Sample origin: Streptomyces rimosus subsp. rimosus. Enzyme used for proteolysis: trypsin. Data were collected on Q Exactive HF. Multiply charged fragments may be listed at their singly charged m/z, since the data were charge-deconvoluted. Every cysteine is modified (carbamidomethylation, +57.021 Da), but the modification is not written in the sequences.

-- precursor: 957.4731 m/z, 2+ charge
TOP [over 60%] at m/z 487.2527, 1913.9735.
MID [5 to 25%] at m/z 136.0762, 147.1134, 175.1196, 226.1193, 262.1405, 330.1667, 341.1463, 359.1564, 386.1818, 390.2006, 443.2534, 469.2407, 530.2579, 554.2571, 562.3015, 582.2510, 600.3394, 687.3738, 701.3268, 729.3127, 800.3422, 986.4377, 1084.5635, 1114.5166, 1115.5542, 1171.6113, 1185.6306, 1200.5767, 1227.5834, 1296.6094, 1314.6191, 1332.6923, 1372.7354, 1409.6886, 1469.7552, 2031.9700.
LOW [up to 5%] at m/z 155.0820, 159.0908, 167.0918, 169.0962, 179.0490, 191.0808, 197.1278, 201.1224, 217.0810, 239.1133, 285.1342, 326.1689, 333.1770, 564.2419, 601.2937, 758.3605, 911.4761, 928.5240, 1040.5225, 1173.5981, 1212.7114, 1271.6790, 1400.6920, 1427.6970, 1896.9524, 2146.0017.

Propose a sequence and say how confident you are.
  LDDTHFAWQLSLPGADK, 99%

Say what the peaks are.
147.11  y1
155.08  int. PG
159.09  imm. W
201.12  a2
217.08  int. DT
226.12  int. PGA
239.11  int. TH
262.14  y2
285.13  int. HF
333.18  y3
341.15  int. PGAD
386.18  int. THF
390.20  y4
469.24  y5-H2O
487.25  y5
554.26  a5
564.24  b5-H2O
582.25  b5
600.34  y6
687.37  y7
701.33  a6
729.31  b6
911.48  y9-NH3
928.52  y9
986.44  b8
1114.52  b9
1185.63  y11
1227.58  b10
1296.61  b11-H2O
1314.62  b11
1332.69  y12
1409.69  b12-H2O
1427.70  b12
1469.76  y13